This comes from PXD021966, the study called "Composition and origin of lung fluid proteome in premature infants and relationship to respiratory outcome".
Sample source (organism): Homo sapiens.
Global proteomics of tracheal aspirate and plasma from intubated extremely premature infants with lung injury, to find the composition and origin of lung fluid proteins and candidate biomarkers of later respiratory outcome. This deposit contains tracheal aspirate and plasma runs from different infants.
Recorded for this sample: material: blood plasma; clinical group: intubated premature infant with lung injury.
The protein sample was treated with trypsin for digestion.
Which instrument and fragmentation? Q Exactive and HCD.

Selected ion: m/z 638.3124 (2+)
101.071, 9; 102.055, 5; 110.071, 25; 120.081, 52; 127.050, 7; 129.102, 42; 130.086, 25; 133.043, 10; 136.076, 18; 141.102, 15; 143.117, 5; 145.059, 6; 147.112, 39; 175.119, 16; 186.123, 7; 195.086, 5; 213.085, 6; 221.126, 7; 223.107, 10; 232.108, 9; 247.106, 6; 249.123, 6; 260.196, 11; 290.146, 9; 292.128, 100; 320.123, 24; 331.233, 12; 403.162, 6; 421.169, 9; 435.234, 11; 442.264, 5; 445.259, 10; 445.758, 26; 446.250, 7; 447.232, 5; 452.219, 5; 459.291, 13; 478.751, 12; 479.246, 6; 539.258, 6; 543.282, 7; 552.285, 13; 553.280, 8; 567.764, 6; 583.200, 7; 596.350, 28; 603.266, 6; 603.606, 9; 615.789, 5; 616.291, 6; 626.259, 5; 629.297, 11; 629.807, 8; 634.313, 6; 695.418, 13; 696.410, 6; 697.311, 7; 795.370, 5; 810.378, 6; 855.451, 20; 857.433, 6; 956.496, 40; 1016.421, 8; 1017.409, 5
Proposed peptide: (cam)-DFTC(cam)VHQALK, probability 65%; alternatively D(cam)FTC(cam)VHQALK, probability 25%
From protein: Plasma protease C1 inhibitor (SERPING1, P05155)
Protein positions: 202-211
Taxon: Homo sapiens
Neutral mass: 1274.610 Da
Identified fragments under the best match:
147.112	y1
260.196	y2
331.233	y3
459.291	y4
596.350	y5
695.418	y6
855.451	y7
956.496	y8
478.751	y8++
552.285	y9++
320.123	b2
421.169	b3
1016.421	b8
129.102	y1-H2O
130.086	y1-NH3
442.264	y4-NH3
543.282	y9-H2O++
403.162	b3-H2O
145.059	a1
292.128	a2
629.297	p-H2O++
221.126	int. FT-CO
249.123	int. FT
101.071	Imm-Q
110.071	Imm-H
120.081	Imm-F
133.043	Imm-C(cam)